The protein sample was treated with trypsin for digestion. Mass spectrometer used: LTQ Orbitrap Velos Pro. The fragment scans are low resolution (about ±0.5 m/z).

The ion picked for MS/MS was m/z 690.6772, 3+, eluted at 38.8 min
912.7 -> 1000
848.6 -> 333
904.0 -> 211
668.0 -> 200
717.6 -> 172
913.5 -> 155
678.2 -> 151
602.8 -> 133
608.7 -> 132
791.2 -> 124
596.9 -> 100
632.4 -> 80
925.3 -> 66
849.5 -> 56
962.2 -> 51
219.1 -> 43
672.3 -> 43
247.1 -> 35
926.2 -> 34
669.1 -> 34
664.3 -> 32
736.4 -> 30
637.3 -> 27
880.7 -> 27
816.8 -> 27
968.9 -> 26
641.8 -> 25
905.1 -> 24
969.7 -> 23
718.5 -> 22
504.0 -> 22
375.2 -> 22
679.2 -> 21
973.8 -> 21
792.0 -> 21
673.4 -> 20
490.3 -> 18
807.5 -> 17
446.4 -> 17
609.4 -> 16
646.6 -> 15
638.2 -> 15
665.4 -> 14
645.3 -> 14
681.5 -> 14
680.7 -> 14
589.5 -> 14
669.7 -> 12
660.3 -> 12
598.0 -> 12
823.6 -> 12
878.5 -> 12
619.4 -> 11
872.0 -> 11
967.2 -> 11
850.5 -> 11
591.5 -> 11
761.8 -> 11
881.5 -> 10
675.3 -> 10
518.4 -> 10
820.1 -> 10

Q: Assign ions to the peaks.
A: y5 664.3 | y8²⁺ 504.0 | y9²⁺ 596.9 | y10²⁺ 632.4 | y11²⁺ 668.0 | y12²⁺ 717.6 | y13²⁺ 791.2 | y14²⁺ 848.6 | y15²⁺ 912.7 | y15³⁺ 608.7 | y16²⁺ 962.2 | b2 247.1 | b3 375.2 | b5 637.3 | b6 736.4 | y15-H2O³⁺ 602.8 | a2 219.1 | b5 isotope 638.2 | y5 isotope 665.4

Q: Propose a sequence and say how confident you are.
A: FVQDFVAAWDKVM(+15.99)NLDR (99%)

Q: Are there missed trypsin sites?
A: 1 in total, after K11.

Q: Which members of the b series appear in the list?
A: b2, b3, b5 and b6.